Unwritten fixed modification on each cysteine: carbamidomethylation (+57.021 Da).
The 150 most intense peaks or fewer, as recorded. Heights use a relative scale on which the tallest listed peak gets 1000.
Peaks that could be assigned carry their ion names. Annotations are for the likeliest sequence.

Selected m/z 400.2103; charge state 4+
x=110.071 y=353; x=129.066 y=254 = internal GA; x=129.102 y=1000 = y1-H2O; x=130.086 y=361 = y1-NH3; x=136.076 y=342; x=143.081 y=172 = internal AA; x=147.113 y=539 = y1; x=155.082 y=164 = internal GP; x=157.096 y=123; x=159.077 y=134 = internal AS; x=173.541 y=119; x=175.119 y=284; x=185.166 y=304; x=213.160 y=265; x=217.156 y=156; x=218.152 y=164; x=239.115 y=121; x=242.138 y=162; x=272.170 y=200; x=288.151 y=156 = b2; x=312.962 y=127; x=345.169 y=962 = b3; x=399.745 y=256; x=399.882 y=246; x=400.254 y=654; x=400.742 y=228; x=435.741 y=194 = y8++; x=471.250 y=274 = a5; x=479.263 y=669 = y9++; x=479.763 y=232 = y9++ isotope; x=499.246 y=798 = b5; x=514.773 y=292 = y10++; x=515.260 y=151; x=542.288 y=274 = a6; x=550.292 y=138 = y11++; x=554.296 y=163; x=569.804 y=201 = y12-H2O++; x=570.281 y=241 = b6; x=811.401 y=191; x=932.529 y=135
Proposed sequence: RMGPGAASGGERPNLK
Probability correct: 90%
Alternative assignments: none close
Molecular formula: C65H112N24O21S; Calculated monoisotopic mass: 1596.8155 Da; Precursor mass error: -2.1 ppm; Bonds covered: 7 of 15; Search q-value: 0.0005; Observed mass: 1596.812 Da; Residues the ladder does not order: R1-M2, P4-G5, G9-L15

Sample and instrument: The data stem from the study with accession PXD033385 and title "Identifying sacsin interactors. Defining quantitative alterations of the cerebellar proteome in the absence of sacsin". Species in the dataset: Homo sapiens and Mus musculus. Conditions of this sample: strain: C57BL/6; material: cerebellum; genotype: Sacs knockout; extract: whole tissue lysate (8 M urea); method: Orbitrap Exploris 480. The protease here was trypsin. MS2 fragmentation method: HCD.